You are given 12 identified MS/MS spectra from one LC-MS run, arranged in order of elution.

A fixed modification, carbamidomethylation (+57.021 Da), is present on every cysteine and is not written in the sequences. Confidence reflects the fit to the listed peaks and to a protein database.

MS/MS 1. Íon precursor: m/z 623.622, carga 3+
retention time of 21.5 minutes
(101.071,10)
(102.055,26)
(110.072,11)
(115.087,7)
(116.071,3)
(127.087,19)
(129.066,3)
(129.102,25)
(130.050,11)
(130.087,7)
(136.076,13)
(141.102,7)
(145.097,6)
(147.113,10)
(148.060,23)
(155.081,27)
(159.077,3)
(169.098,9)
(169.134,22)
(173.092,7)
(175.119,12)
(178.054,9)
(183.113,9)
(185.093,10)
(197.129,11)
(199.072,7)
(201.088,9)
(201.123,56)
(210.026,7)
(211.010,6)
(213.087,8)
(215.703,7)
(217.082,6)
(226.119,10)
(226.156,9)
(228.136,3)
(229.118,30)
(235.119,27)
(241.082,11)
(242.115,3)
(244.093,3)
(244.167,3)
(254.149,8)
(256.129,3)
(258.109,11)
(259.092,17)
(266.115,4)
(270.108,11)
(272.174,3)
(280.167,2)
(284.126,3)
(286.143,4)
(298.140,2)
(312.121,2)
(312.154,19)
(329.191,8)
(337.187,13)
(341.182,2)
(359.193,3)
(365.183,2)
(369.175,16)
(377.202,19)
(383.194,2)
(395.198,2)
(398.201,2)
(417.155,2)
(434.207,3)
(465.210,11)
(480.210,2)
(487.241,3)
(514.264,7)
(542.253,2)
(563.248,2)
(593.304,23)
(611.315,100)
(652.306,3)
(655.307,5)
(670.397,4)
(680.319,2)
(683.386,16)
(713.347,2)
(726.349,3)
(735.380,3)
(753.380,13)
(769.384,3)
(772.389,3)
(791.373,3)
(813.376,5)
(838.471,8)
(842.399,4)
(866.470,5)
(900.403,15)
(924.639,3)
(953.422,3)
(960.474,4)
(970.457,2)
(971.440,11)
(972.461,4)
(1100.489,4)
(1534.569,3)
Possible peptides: {"VEGPVDTAEASSDPHTEK": "confident"}
Calculated monoisotopic mass: 1867.8436 Da; Explained intensity: 45%; From protein: A-kinase anchor protein 8 (Akap8, Q9DBR0); Position in protein: 602-619
Interpreted peaks:
imm E	102.055
imm H	110.072
y1-H2O	129.102
y1-NH3	130.087
y1	147.113
a2	201.123
b2	229.118
GPV internal	254.149
EGP-H2O internal	266.115
EGP internal	284.126
b3	286.143
PVD internal	312.154
y3-H2O	359.193
b4-H2O	365.183
GPVD internal	369.175
y3	377.202
b4	383.194
PHTE internal	465.210
y4	514.264
y5-H2O	593.304
y5	611.315
b7-H2O	680.319
y6	726.349
b8	769.384
y7	813.376
y8	900.403
y9-H2O	953.422
y9	971.440
y10	1100.489

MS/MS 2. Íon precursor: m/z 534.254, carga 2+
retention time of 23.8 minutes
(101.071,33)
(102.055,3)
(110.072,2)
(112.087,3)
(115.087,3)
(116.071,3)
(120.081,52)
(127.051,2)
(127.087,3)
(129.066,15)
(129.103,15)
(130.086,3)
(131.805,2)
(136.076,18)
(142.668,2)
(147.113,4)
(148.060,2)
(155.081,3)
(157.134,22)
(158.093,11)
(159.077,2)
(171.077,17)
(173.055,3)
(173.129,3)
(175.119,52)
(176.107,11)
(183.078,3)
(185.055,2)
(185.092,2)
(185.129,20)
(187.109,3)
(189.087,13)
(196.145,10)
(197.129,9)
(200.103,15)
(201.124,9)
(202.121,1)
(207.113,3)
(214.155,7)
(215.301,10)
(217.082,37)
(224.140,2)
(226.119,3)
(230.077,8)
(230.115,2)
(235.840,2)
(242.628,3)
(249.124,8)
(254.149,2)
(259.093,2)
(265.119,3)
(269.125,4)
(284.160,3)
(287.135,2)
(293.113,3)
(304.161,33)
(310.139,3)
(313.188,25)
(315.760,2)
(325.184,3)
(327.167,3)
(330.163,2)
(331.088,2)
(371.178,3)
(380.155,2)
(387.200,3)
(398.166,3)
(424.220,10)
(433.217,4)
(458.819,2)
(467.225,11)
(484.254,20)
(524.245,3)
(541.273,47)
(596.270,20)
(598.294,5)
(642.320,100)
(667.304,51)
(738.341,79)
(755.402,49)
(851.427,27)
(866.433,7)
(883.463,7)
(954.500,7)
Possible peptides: {"TDIAAYEER": "confident"}
Calculated monoisotopic mass: 1066.4931 Da; Explained intensity: 35%; From protein: Spectrin beta chain, non-erythrocytic 1 (Sptbn1, Q62261); Position in protein: 469-477
Interpreted peaks:
imm E	102.055
imm R-NH3	112.087
imm Y	136.076
y1-NH3	158.093
y1	175.119
a2	189.087
b2	217.082
y2-NH3	287.135
y2	304.161
b3	330.163
y4	596.270
y5	667.304
y6	738.341
y7	851.427

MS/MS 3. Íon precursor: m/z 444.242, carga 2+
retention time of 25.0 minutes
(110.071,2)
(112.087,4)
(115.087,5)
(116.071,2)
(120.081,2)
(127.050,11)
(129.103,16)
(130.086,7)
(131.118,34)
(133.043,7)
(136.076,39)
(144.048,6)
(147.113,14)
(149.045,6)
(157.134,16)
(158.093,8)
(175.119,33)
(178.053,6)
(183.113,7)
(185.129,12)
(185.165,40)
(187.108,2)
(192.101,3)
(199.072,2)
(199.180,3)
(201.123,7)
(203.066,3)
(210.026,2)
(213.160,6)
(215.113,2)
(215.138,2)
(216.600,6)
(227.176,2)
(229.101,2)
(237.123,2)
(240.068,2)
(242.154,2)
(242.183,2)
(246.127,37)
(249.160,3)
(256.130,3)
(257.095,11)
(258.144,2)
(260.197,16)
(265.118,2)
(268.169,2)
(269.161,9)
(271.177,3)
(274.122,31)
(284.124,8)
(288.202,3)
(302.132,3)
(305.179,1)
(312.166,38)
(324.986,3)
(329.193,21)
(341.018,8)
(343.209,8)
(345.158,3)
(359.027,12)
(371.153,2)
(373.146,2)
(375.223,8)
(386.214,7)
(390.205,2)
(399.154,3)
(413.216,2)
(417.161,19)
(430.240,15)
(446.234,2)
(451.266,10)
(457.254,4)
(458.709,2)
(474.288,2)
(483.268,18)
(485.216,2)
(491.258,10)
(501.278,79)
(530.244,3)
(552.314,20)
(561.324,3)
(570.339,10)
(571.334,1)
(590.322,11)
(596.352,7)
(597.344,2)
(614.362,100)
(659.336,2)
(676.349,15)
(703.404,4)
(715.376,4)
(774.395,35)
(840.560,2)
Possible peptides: {"ICIATPGR": "confident"}
Calculated monoisotopic mass: 886.4695 Da; Explained intensity: 49%
Interpreted peaks:
imm R-NH3	112.087
imm C(cam)	133.043
IA-CO internal	157.134
y1-NH3	158.093
y1	175.119
IA internal	185.129
y2-NH3	215.113
a2	246.127
TPG internal	256.130
b2	274.122
y3-NH3	312.166
y3	329.193
CIA internal	345.158
y4-NH3	413.216
y4	430.240
y5-H2O	483.268
y5	501.278
y6-H2O	596.352
y6	614.362
y7	774.395

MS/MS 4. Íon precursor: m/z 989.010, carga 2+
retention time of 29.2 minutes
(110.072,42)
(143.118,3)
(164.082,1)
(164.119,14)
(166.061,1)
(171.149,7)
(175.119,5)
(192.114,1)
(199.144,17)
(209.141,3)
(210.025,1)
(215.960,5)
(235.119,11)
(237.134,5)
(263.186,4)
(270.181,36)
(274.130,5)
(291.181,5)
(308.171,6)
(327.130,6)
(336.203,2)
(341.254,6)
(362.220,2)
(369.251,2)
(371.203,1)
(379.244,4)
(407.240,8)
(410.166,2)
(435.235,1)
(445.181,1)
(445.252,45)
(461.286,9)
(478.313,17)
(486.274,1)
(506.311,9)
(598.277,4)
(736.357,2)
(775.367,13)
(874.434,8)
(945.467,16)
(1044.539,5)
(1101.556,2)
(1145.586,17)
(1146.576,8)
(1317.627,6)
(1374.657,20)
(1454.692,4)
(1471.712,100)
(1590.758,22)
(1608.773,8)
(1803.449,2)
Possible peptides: {"VVAVHPGGDTVAVGGTDGNVR": "confident"}
Calculated monoisotopic mass: 1976.0076 Da; Explained intensity: 85%; From protein: WD repeat-containing protein 1 (Wdr1, O88342); Position in protein: 450-470
Interpreted peaks:
imm H	110.072
a2	171.149
y1	175.119
b2	199.144
VH-CO internal	209.141
HP internal	235.119
VH internal	237.134
b3	270.181
AVH internal	308.171
PGGD internal	327.130
a4	341.254
b4	369.251
y3-NH3	371.203
VAVH internal	407.240
y4	445.252
a5	478.313
b5	506.311
y16(2+)	736.357
y8	775.367
y9	874.434
y10	945.467
y11	1044.539
y12	1145.586
y14	1317.627
y15	1374.657
y16-NH3	1454.692
y16	1471.712
y17-H2O	1590.758
y17	1608.773

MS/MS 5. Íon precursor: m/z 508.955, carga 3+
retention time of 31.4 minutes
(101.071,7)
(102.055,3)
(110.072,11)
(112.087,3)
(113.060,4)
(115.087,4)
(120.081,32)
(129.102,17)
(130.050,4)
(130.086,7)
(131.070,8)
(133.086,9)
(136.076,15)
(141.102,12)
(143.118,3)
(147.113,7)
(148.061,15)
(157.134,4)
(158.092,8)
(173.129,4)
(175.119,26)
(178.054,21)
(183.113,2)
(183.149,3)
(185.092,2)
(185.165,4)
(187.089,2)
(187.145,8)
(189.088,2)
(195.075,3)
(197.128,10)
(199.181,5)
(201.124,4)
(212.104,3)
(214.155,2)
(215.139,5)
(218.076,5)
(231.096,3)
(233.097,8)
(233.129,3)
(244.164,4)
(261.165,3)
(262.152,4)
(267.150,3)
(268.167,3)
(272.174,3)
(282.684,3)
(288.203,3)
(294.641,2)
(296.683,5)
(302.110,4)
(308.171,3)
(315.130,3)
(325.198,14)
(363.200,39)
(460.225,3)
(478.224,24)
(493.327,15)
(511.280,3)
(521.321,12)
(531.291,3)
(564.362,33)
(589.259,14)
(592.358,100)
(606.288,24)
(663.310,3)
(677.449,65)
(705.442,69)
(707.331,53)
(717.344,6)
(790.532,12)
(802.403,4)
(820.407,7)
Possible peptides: {"PARPVAILTQDTSR": "confident"}
Calculated monoisotopic mass: 1523.8420 Da; Explained intensity: 68%; From protein: Nuclear pore membrane glycoprotein 210 (Nup210, Q9QY81); Position in protein: 296-309
Interpreted peaks:
imm Q	101.071
imm R-NH3	112.087
a2	141.102
y1-NH3	158.092
y1	175.119
LT-CO internal	187.145
TS internal	189.088
PV internal	197.128
LT internal	215.139
b5(2+)	261.165
y2	262.152
PVA internal	268.167
y5-H2O(2+)	294.641
b6(2+)	296.683
b3-NH3	308.171
b3	325.198
y3	363.200
y4	478.224
a5	493.327
b5	521.321
a6	564.362
y5-NH3	589.259
b6	592.358
y5	606.288
a7	677.449
b7	705.442
y6	707.331
y7-H2O	802.403

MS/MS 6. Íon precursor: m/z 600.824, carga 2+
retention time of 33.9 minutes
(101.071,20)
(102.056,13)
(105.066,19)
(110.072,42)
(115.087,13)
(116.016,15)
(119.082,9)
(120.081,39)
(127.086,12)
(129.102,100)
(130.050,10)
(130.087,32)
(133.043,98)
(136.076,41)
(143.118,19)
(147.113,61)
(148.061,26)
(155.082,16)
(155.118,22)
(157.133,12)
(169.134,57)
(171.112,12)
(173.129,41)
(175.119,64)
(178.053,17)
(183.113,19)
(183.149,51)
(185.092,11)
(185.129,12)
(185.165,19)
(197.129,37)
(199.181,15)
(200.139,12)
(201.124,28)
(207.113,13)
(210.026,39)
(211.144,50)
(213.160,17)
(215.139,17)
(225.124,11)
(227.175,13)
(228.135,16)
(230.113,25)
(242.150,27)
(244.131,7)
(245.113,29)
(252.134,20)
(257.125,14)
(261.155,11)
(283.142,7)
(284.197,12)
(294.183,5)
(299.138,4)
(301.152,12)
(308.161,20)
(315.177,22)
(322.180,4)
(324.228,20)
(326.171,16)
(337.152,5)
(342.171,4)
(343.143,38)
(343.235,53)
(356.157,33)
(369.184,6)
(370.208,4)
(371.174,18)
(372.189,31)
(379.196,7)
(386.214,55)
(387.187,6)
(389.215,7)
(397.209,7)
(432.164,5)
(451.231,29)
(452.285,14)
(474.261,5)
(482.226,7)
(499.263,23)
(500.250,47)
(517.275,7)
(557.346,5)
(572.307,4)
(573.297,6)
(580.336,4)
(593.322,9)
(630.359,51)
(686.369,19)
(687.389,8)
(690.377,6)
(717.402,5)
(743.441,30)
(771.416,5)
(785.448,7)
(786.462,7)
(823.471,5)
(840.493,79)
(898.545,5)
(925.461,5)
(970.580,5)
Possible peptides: {"LSCPLLQQNK": "confident"}
Calculated monoisotopic mass: 1199.6332 Da; Explained intensity: 37%; From protein: Nuclear pore membrane glycoprotein 210 (Nup210, Q9QY81); Position in protein: 765-774
Interpreted peaks:
imm Q	101.071
y1-H2O	129.102
y1-NH3	130.087
imm C(cam)	133.043
y1	147.113
a2	173.129
b2-H2O	183.113
b2	201.124
y2-NH3	244.131
y2	261.155
PLL internal	324.228
b3-H2O	343.143
LQQ internal	370.208
CPL internal	371.174
y3-NH3	372.189
y3	389.215
PLLQ internal	452.285
y4-H2O	499.263
y4-NH3	500.250
y4	517.275
y5	630.359
y6	743.441
y7-NH3	823.471
y7	840.493

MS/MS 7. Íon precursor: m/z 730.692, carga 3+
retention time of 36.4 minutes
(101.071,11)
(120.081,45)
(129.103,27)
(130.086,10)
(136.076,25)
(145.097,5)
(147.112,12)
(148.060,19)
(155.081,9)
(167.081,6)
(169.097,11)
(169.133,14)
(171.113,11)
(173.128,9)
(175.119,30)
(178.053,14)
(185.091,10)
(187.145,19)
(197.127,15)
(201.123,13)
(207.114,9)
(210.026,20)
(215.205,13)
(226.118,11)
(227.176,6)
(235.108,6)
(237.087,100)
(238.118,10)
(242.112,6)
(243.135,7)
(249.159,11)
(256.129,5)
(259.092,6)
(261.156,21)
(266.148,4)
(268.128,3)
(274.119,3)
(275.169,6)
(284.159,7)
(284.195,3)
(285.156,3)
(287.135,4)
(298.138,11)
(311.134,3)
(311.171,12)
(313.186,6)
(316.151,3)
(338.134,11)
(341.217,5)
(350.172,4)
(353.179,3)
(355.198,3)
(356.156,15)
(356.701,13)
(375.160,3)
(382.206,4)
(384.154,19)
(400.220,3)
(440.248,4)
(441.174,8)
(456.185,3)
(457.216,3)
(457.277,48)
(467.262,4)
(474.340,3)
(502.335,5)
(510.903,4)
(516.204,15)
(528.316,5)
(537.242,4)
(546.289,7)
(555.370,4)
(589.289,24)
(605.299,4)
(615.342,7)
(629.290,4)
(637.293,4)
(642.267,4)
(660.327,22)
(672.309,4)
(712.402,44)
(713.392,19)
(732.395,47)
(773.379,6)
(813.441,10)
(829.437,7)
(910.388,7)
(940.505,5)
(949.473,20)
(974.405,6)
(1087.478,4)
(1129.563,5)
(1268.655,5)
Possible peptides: {"FSGTPAEGTGEETLTPSAPVNK": "probable"}
Calculated monoisotopic mass: 2189.0488 Da; Explained intensity: 30%; From protein: DNA topoisomerase 2-beta (Top2b, Q64511); Position in protein: 1266-1287
Interpreted peaks:
imm F	120.081
y1-H2O	129.103
y1-NH3	130.086
y1	147.112
a2	207.114
b2	235.108
GTP-H2O internal	238.118
GTP internal	256.129
y2	261.156
b3-H2O	274.119
PAE internal	298.138
PVN internal	311.171
PSAP internal	353.179
SAPV internal	355.198
y7(2+)	356.701
b4-H2O	375.160
APVN internal	382.206
y4-NH3	440.248
y4	457.277
y5	528.316
y6	615.342
b7-H2O	672.309
y7	712.402
y8	813.441
y12-NH3	1268.655

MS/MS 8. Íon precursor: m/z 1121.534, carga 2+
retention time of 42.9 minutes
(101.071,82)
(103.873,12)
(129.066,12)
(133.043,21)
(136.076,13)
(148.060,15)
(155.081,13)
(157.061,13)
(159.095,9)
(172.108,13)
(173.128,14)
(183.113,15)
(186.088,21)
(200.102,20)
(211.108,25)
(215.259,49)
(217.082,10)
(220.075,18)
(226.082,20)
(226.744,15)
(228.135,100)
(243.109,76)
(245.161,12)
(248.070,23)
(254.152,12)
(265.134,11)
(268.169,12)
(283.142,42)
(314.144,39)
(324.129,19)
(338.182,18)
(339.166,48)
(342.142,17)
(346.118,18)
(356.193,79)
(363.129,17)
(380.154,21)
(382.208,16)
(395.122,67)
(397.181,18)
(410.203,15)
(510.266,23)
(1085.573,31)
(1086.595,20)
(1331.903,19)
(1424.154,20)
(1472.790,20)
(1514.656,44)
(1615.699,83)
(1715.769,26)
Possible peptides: {"LNQATVTSNRPGLFYGQCSE": "probable"}
Calculated monoisotopic mass: 2241.0484 Da; Explained intensity: 66%
Interpreted peaks:
imm Q	101.071
imm C(cam)	133.043
imm Y	136.076
y1	148.060
PG internal	155.081
QA-CO internal	172.108
GQ internal	186.088
QA internal	200.102
b2-NH3	211.108
y2-H2O	217.082
CS-CO internal	220.075
b2	228.135
NQ internal	243.109
CS internal	248.070
NQA internal	314.144
b3-H2O	338.182
b3-NH3	339.166
GQC internal	346.118
b3	356.193
y3	395.122
b4-NH3	410.203
b5-H2O	510.266
b10	1085.573
y13	1514.656
y14	1615.699

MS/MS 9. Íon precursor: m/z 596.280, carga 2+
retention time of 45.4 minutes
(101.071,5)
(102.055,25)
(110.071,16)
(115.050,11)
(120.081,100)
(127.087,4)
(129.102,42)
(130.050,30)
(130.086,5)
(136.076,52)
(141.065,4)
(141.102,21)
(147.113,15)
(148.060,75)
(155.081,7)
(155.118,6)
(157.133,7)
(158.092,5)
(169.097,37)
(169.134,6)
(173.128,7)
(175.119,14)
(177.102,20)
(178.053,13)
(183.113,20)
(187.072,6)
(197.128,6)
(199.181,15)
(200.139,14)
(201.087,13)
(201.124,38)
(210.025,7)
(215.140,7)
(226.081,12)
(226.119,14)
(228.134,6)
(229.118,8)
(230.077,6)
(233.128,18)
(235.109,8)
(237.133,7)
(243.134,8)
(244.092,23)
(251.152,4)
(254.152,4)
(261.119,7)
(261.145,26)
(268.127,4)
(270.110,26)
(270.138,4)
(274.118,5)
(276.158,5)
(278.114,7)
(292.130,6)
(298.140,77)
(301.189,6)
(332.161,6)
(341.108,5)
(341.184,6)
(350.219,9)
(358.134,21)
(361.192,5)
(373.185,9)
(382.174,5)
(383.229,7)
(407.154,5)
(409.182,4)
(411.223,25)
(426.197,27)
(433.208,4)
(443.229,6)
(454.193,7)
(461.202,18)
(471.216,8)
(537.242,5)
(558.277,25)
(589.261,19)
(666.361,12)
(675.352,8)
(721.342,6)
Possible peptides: {"GGENIYPAELE": "confident"}
Calculated monoisotopic mass: 1190.5455 Da; Explained intensity: 38%; From protein: Medium-chain acyl-CoA ligase ACSF2, mitochondrial (Acsf2, Q8VCW8); Position in protein: 516-526
Interpreted peaks:
imm E	102.055
b2	115.050
y1-H2O	130.050
imm Y	136.076
y1	148.060
b3-H2O	226.081
y2-H2O	243.134
b3	244.092
y2	261.145
PAE internal	298.140
YPA internal	332.161
b4-NH3	341.108
b4	358.134
PAEL internal	411.223
b5-NH3	454.193
YPAE internal	461.202
b5	471.216
y5	558.277
y6	721.342

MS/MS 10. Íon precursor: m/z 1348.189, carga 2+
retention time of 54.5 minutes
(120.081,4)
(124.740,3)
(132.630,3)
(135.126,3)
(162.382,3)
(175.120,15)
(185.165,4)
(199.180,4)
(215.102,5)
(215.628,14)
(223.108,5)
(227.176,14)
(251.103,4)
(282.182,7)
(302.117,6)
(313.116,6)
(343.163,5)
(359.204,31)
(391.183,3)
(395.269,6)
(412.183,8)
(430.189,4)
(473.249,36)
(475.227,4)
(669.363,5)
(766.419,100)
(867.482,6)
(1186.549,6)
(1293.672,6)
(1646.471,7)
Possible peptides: {"ILVDQSVVNSGNLLNDM[Oxidation]TPPVNPSR": "probable"}
Calculated monoisotopic mass: 2694.3647 Da; Explained intensity: 68%; From protein: Calnexin (Canx, P35564); Position in protein: 251-275
Interpreted peaks:
y1	175.120
a2	199.180
VD internal	215.102
b2	227.176
VDQ internal	343.163
y3	359.204
y4	473.249
y6	669.363
y7	766.419
y8	867.482

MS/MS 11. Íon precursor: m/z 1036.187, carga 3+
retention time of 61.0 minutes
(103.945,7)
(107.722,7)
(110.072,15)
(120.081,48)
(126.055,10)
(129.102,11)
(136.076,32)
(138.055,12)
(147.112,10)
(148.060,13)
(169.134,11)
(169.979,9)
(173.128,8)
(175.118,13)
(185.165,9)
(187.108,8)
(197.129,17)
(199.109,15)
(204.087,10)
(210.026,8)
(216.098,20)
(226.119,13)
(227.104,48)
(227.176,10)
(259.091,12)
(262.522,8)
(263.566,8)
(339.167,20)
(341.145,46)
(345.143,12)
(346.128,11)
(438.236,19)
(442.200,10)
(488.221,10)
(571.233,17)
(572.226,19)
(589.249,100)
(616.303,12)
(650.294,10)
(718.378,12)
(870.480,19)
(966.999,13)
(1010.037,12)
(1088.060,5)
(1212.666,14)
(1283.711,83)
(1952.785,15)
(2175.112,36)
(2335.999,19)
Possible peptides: {"GIYLRDPVQVAAPSDHGVGIEPVFPENTE": "probable"}
Calculated monoisotopic mass: 3105.5407 Da; Explained intensity: 65%; From protein: Tripeptidyl-peptidase 2 (Tpp2, Q64514); Position in protein: 532-560
Interpreted peaks:
imm H	110.072
imm F	120.081
imm Y	136.076
y1	148.060
PV-CO internal	169.134
PV internal	197.129
EP-CO internal	199.109
NT internal	216.098
EP internal	227.104
PEN internal	341.145
y3-H2O	345.143
y3-NH3	346.128
y5-H2O	571.233
y5-NH3	572.226
y5	589.249
b6	718.378
b19(2+)	966.999
b21(2+)	1088.060
b11	1212.666
b12	1283.711
b21	2175.112

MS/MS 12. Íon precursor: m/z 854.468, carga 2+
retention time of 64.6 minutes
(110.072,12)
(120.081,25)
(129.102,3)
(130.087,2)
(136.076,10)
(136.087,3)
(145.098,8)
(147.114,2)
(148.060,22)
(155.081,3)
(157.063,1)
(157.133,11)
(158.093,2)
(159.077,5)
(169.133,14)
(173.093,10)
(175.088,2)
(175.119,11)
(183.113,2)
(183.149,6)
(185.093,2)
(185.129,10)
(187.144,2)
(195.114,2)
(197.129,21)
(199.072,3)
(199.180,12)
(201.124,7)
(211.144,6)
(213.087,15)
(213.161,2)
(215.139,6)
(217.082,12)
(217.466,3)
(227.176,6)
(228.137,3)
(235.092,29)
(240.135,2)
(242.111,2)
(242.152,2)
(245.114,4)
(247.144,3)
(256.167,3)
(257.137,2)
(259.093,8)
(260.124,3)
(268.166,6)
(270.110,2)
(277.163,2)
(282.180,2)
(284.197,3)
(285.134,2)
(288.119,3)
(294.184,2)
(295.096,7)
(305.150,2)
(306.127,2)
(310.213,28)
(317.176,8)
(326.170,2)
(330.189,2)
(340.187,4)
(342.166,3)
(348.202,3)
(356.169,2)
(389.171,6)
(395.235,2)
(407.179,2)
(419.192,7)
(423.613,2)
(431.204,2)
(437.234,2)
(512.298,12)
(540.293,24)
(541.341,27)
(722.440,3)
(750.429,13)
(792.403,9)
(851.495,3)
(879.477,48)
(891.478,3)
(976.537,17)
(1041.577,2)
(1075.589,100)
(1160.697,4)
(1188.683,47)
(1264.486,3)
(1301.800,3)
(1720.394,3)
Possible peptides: {"ALAFHPIEPVLITASE": "confident"}
Calculated monoisotopic mass: 1706.9243 Da; Explained intensity: 73%; From protein: Striatin (Strn, O55106); Position in protein: 468-483
Interpreted peaks:
imm H	110.072
imm F	120.081
TA-CO internal	145.098
y1	148.060
TA-H2O internal	155.081
a2	157.133
AS internal	159.077
PV-CO internal	169.133
TA internal	173.093
PI-CO internal	183.149
b2	185.129
IT-CO internal	187.144
PV internal	197.129
LI-CO internal	199.180
PI internal	211.144
VL internal	213.161
IT internal	215.139
y2-H2O	217.082
LI internal	227.176
y2	235.092
b3	256.167
TAS internal	260.124
FH internal	285.134
y3-H2O	288.119
y3	306.127
PVL internal	310.213
EPV internal	326.170
PIE internal	340.187
HPI internal	348.202
AFH internal	356.169
y4-H2O	389.171
y4	407.179
a5	512.298
b5	540.293
a7	722.440
b7	750.429
b8	879.477
b9	976.537
b10	1075.589
b11	1188.683

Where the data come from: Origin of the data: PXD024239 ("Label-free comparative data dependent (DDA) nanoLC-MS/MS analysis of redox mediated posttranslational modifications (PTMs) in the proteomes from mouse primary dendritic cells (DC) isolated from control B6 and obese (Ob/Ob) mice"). Sample species: Mus musculus. The study asks whether obesity and type 2 diabetes-like metabolic conditions increase glycation, glycoxidation and carbonylation of proteins in antigen presenting cells. Dendritic cells were isolated from leptin-deficient Ob/Ob mice and age-matched C57BL/6 controls in biological triplicates, and label-free bottom-up proteomics mapped redox-mediated post-translational modifications. Cleaved with trypsin. MS instrument: Q Exactive HF.